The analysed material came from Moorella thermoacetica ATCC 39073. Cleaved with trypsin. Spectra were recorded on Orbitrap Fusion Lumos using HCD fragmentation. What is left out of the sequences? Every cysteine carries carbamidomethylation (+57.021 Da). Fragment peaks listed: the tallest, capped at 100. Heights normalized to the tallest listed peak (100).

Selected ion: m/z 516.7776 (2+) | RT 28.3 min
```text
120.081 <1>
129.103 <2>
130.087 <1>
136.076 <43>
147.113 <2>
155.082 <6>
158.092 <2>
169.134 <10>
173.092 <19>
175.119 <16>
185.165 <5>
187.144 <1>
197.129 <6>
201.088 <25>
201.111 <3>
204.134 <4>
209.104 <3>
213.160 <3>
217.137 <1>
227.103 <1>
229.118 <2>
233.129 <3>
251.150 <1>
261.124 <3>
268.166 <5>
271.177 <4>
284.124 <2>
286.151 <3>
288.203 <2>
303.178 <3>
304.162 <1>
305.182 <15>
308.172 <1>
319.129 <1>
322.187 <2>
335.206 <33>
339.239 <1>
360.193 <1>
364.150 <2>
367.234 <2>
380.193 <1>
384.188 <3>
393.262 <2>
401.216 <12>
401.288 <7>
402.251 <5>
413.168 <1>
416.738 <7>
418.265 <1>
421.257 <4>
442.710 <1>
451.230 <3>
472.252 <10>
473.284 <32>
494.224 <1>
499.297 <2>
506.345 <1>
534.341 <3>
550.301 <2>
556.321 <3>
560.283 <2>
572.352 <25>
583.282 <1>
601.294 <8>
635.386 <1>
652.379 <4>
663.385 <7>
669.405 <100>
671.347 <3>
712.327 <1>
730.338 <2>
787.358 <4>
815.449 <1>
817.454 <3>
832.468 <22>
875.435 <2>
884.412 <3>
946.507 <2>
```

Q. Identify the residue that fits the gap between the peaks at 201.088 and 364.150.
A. It works out to 163.062, which fits tyrosine (Y) (residue mass 163.063).

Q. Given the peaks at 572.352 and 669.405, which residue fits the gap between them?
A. A gap of 97.053 fits proline (P), residue mass 97.053.

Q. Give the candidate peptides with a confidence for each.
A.
- AEYPVAVQR [0.99]

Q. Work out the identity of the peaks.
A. 136.076 Y immonium; 158.092 y1-17; 169.134 int PV-28; 173.092 a2; 175.119 y1; 197.129 int PV; 201.088 b2; 233.129 int YP-28; 261.124 int YP; 268.166 int PVA; 286.151 y2-17; 303.178 y2; 335.206 y6^2+; 360.193 int YPV; 364.150 b3; 367.234 int PVAV; 416.738 y7^2+; 472.252 y8-18^2+; 473.284 y4; 572.352 y5; 652.379 y6-17; 669.405 y6; 815.449 y7-17; 832.468 y7
Probable second peptide in the scan: GTGFDGVQPR/2 at m/z 517.26, with 499.297 y4; 556.321 y5; 671.347 y6; 875.435 y8